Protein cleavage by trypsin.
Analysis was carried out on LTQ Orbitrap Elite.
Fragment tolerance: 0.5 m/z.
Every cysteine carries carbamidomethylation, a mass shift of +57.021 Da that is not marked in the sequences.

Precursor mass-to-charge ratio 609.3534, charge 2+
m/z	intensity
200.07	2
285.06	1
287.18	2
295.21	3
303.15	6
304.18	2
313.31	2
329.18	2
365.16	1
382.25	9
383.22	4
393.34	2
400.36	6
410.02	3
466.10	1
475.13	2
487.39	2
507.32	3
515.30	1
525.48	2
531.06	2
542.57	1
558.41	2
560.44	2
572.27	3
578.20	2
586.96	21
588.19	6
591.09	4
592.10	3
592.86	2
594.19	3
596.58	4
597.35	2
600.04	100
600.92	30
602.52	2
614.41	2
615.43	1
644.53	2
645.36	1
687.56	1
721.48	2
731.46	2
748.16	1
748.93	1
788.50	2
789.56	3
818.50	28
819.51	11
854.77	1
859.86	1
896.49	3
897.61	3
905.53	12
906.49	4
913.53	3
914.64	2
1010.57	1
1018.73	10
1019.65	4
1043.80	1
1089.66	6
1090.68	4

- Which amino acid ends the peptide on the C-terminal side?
  Arginine (R).

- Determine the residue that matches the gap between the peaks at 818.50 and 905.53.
  Observed difference: 87.03. Matching residue: serine (S). Residue mass: 87.03.

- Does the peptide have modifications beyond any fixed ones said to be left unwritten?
  The answer is no.

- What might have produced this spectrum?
  - KALSPYAQALR [0.99]

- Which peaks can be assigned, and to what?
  [(295.21, "b3-H2O"), (382.25, "b4-H2O"), (400.36, "b4"), (410.02, "y7^2"), (487.39, "y4"), (558.41, "y5"), (600.04, "precursor-H2O^2"), (731.46, "b7"), (818.50, "y7"), (819.51, "y7 M+1"), (905.53, "y8"), (906.49, "y8 M+1"), (913.53, "b9-NH3"), (1018.73, "y9"), (1019.65, "y9 M+1"), (1089.66, "y10"), (1090.68, "y10 M+1")]

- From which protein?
  PROP1-like PPR domain-containing protein (TB927.1.2990, Q4GYS4), residues 10 to 20.

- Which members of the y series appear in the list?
  y4, y5, y7, y8, y9 and y10.

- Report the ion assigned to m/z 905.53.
  m/z 905.53: y8, the last 8 residues (SPYAQALR), charge 1+.